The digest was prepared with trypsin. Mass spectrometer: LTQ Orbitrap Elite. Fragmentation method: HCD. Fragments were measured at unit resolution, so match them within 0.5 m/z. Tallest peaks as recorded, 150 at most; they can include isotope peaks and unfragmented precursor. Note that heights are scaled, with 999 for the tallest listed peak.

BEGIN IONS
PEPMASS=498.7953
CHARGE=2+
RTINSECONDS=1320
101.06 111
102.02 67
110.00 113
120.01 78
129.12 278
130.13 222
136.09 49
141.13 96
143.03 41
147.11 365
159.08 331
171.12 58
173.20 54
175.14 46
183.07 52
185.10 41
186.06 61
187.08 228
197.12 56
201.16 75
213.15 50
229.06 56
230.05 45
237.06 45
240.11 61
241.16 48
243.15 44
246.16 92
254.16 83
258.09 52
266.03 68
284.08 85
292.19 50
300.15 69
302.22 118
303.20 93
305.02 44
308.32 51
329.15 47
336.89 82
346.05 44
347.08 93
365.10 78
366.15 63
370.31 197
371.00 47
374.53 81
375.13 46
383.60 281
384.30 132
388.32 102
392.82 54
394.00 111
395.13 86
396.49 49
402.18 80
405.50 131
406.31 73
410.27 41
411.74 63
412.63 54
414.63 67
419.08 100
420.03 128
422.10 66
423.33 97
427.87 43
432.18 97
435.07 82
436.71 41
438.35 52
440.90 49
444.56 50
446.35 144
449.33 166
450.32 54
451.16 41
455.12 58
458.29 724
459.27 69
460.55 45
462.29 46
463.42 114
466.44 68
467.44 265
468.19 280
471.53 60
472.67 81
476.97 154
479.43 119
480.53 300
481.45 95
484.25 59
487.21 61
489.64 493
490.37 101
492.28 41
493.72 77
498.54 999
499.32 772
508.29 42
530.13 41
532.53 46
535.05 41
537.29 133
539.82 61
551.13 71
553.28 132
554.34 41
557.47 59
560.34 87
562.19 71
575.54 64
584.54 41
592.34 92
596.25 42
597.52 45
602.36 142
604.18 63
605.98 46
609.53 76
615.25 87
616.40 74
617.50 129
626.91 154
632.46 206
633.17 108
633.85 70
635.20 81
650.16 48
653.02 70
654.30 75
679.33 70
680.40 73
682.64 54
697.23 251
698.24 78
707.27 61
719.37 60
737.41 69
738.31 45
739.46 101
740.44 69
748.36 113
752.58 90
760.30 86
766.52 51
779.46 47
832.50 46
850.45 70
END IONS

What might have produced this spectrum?
ASVHLTQIK
Confidence: firm, 99%

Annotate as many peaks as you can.
y1 147.11; y3 388.32; y5 602.36; y6 739.46; b2 159.08; b3 258.09; b5 508.29; b7 737.41; b8 850.45; y1-H2O 129.12; y2-NH3 243.15; b2-H2O 141.13; b3-H2O 240.11; b7-H2O 719.37; b8-H2O 832.50; y3-H2O or y6++ 370.31; prec-H2O++ 489.64; imm H 110.00

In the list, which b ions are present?
b2, b3, b5, b7 and b8.

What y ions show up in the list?
y1, y3, y5 and y6.

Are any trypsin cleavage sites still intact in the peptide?
Missed sites: 0.

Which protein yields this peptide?
UvrB/UvrC protein (Ccel_0325, B8I5P5, Ruminiclostridium cellulolyticum), residues 11 to 19.